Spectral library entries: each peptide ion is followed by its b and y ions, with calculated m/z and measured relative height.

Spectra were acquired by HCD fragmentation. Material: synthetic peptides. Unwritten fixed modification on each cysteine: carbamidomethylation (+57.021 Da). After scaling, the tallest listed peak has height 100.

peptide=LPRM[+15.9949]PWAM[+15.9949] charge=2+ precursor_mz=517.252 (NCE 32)
<pre>
- 166.0532,100.0 "y1"
- 211.1441,2.8 "b2"
- 237.0903,55.5 "y2"
- 257.6440,3.5 "b4(2+)"
- 306.1703,1.5 "b5(2+)"
- 367.2452,7.6 "b3"
- 399.2100,13.5 "b6(2+)"
- 423.1697,3.8 "y3"
- 434.7285,10.3 "b7(2+)"
- 460.7095,34.0 "y7(2+)"
- 514.2806,16.1 "b4"
- 520.2224,11.1 "y4"
- 611.3334,2.5 "b5"
- 667.2578,1.6 "y5"
- 797.4127,29.1 "b6"
- 823.3589,9.6 "y6"
- 868.4498,29.2 "b7"
- 920.4117,17.5 "y7"
</pre>

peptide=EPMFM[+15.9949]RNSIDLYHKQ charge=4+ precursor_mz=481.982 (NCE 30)
<pre>
- 147.0764,47.3 "y1"
- 206.6188,8.9 "y3(2+)"
- 275.1714,39.7 "y2"
- 288.1505,18.3 "y4(2+)"
- 344.6925,48.5 "y5(2+)"
- 402.2060,29.6 "y6(2+)"
- 412.2303,67.5 "y3"
- 425.2264,20.3 "y10(3+)"
- 458.7480,6.7 "y7(2+)"
- 474.2383,52.8 "y11(3+)"
- 502.2640,57.9 "y8(2+)"
- 505.2115,22.4 "b4"
- 505.2151,22.4 "b8(2+)"
- 523.2610,84.2 "y12(3+)"
- 566.9412,41.7 "y13(3+)"
- 575.2936,56.7 "y4"
- 637.3360,7.5 "y10(2+)"
- 688.3777,33.5 "y5"
- 710.8537,22.4 "y11(2+)"
- 784.3879,18.4 "y12(2+)"
- 803.4046,100.0 "y6"
</pre>

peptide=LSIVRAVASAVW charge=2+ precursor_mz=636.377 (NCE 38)
<pre>
- 201.1234,9.8 "b2"
- 205.0972,100.0 "y1"
- 304.1656,22.7 "y2"
- 314.2074,2.3 "b3"
- 320.7107,1.9 "b6(2+)"
- 370.2449,2.2 "b7(2+)"
- 375.2027,0.3 "y3"
- 405.7634,1.8 "b8(2+)"
- 413.2758,1.4 "b4"
- 449.2794,1.5 "b9(2+)"
- 534.3322,0.4 "b11(2+)"
- 569.3770,9.3 "b5"
- 640.4141,7.3 "b6"
- 739.4825,9.9 "b7"
- 810.5196,12.4 "b8"
- 859.4785,2.0 "y8"
- 897.5516,25.4 "b9"
- 958.5469,3.1 "y9"
- 968.5887,95.6 "b10"
- 1067.6571,30.5 "b11"
- 1071.6310,2.0 "y10"
- 1158.6630,1.5 "y11"
</pre>

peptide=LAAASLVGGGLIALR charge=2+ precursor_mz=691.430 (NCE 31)
<pre>
- 175.1190,9.7 "y1"
- 185.1284,21.5 "b2"
- 256.1656,23.1 "b3"
- 288.2030,2.5 "y2"
- 327.2027,8.7 "b4"
- 359.2401,8.4 "y3"
- 414.2347,11.0 "b5"
- 428.2742,2.9 "y9(2+)"
- 472.3242,3.1 "y4"
- 527.3188,10.5 "b6"
- 642.4297,6.5 "y6"
- 699.4512,18.4 "y7"
- 740.4301,3.9 "b9"
- 756.4727,100.0 "y8"
- 855.5411,63.2 "y9"
- 968.6251,19.3 "y10"
- 1055.6571,28.6 "y11"
- 1126.6942,9.6 "y12"
- 1197.7313,5.1 "y13"
</pre>

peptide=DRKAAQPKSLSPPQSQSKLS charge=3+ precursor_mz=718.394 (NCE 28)
<pre>
- 106.0499,7.0 "y1"
- 219.1339,7.1 "y2"
- 347.2289,5.6 "y3"
- 384.2116,8.8 "b7(2+)"
- 434.2609,6.3 "y4"
- 448.2591,29.1 "b8(2+)"
- 486.2614,33.4 "y9(2+)"
- 491.7751,15.4 "b9(2+)"
- 548.3171,30.8 "b10(2+)"
- 591.8331,100.0 "b11(2+)"
- 640.3595,24.6 "b12(2+)"
- 649.3515,8.2 "y6"
- 670.3631,27.5 "b6"
- 742.4094,12.0 "y14(2+)"
- 752.9152,20.1 "b14(2+)"
- 796.4312,8.6 "b15(2+)"
- 860.4604,25.0 "b16(2+)"
- 874.4629,8.6 "y8"
- 895.5108,14.2 "b8"
- 903.9765,31.5 "b17(2+)"
- 968.0240,14.2 "b18(2+)"
- 971.5156,48.7 "y9"
- 1058.5476,14.2 "y10"
- 1182.6589,7.3 "b11"
- 1258.6637,8.4 "y12"
</pre>

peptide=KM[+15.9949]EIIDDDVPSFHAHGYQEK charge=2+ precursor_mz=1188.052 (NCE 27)
<pre>
- 518.2643,18.5 "b4"
- 624.2988,41.4 "y5"
- 631.3484,30.2 "b5"
- 746.3753,42.2 "b6"
- 761.3577,24.9 "y6"
- 861.4022,32.5 "b7"
- 929.4238,15.0 "y16(2+)"
- 969.4537,19.8 "y8"
- 976.4292,33.8 "b8"
- 1050.4781,25.3 "b18(2+)"
- 1050.4871,25.3 "y18(2+)"
- 1075.4976,70.7 "b9"
- 1114.9995,42.6 "b19(2+)"
- 1124.0048,41.2 "y19(2+)"
- 1300.6069,100.0 "y11"
- 1399.6753,52.2 "y12"
- 1514.7023,30.7 "y13"
- 1629.7292,36.6 "y14"
- 1744.7561,17.8 "y15"
</pre>

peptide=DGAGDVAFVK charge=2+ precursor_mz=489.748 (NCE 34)
<pre>
- 147.1128,17.8 "y1"
- 173.0557,100.0 "b2"
- 244.0928,22.1 "b3"
- 246.1812,20.6 "y2"
- 282.1812,0.3 "y5(2+)"
- 301.1143,3.9 "b4"
- 393.2496,20.8 "y3"
- 416.1412,3.1 "b5"
- 464.2867,27.0 "y4"
- 563.3552,27.9 "y5"
- 586.2467,0.5 "b7"
- 678.3821,18.8 "y6"
- 735.4036,81.9 "y7"
- 806.4407,14.4 "y8"
- 863.4622,2.5 "y9"
</pre>

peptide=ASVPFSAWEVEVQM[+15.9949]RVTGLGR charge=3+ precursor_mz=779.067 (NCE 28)
<pre>
- 159.0764,3.7 "b2"
- 175.1190,1.5 "y1"
- 258.1448,3.5 "b3"
- 502.2660,1.2 "b5"
- 517.2822,1.8 "y9(2+)"
- 566.8164,2.1 "y10(2+)"
- 631.3377,4.7 "y11(2+)"
- 680.8719,9.4 "y12(2+)"
- 745.3932,12.3 "y13(2+)"
- 838.4329,23.9 "y14(2+)"
- 873.9514,12.0 "y15(2+)"
- 917.4674,32.3 "y16(2+)"
- 991.0016,12.8 "y17(2+)"
- 1039.5281,100.0 "y18(2+)"
- 1089.0623,2.0 "y19(2+)"
</pre>

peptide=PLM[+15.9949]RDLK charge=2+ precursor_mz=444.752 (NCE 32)
<pre>
- 147.1128,100.0 "y1"
- 211.1441,19.4 "b2"
- 260.1969,91.0 "y2"
- 315.1574,29.2 "b5(2+)"
- 396.2258,21.3 "y6(2+)"
- 629.3076,80.2 "b5"
- 678.3604,44.1 "y5"
- 742.3916,8.9 "b6"
- 791.4444,48.3 "y6"
</pre>

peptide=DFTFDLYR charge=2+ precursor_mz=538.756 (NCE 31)
<pre>
- 175.1190,10.7 "y1"
- 263.1026,31.2 "b2"
- 338.1823,7.4 "y2"
- 357.1845,2.4 "y5(2+)"
- 364.1503,12.8 "b3"
- 451.2664,29.4 "y3"
- 566.2933,54.2 "y4"
- 713.3617,66.9 "y5"
- 814.4094,100.0 "y6"
</pre>

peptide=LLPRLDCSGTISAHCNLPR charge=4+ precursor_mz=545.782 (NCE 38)
<pre>
- 175.1190,70.3 "y1"
- 227.1754,31.1 "b2"
- 272.1717,25.8 "y2"
- 398.6978,56.8 "y6(2+)"
- 434.2163,18.9 "y7(2+)"
- 477.7323,50.5 "y8(2+)"
- 499.2987,21.7 "y4"
- 534.2744,21.1 "y9(2+)"
- 613.3090,15.6 "y11(2+)"
- 651.9843,55.6 "y17(3+)"
- 659.3293,100.0 "y5"
- 689.6790,10.2 "y18(3+)"
- 761.3958,11.0 "b14(2+)"
- 796.3882,77.4 "y6"
- 867.4254,40.8 "y7"
- 954.4574,79.9 "y8"
- 1067.5415,20.0 "y9"
</pre>